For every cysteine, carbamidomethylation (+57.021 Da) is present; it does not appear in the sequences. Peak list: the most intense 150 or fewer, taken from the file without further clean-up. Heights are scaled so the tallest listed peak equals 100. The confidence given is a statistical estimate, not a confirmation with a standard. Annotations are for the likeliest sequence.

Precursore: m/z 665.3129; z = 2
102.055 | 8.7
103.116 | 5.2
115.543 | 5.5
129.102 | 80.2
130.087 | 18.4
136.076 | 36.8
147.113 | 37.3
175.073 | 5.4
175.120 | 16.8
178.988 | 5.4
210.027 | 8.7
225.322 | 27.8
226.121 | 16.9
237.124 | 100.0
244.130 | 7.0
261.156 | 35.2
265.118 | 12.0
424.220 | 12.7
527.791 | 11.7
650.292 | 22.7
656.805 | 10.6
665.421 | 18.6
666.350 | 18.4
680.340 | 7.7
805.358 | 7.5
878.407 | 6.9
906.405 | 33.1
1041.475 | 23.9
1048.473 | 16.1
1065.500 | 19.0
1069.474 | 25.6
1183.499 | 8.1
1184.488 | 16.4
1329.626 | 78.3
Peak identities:
- y1 +K, 147.113
- y2 +N, 261.156
- y3 +Y, 424.220
- y5 +QQ, 680.340
- y9, 1065.500
- b2 +TY, 265.118
- b6, 650.292
- b8 +QQ, 906.405
- b9 +Y, 1069.474
- b10 +N, 1183.499
- y1-18, 129.102
- y1-17, 130.087
- y2-17, 244.130
- y9-17, 1048.473
- a2, 237.124
- a8, 878.407
- a9, 1041.475
- prec-17^2+, 656.805
- prec, 1329.626
- immonium Y, 136.076
Hits:
- TYGGRDQQYNK [very strong, 99%]
Theoretical neutral mass: 1328.6109 Da
Intensity explained: 77%
Precursor neutral mass: 1328.611 Da
Stretches of unproven order: T1-Y2, G3-D6

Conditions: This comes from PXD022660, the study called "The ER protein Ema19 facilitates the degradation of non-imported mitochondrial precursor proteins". The study's record names Chlamydomonas reinhardtii and Saccharomyces cerevisiae. The sample: material: cell lysate; medium: full medium with 2% glucose; extract: GFP-Trap co-immunoprecipitation, on-bead tryptic digest. The peptides result from digestion with trypsin. Instrument of acquisition: Q Exactive HF. Processing: isotope clusters collapsed and converted to charge 1; other peaks left as measured.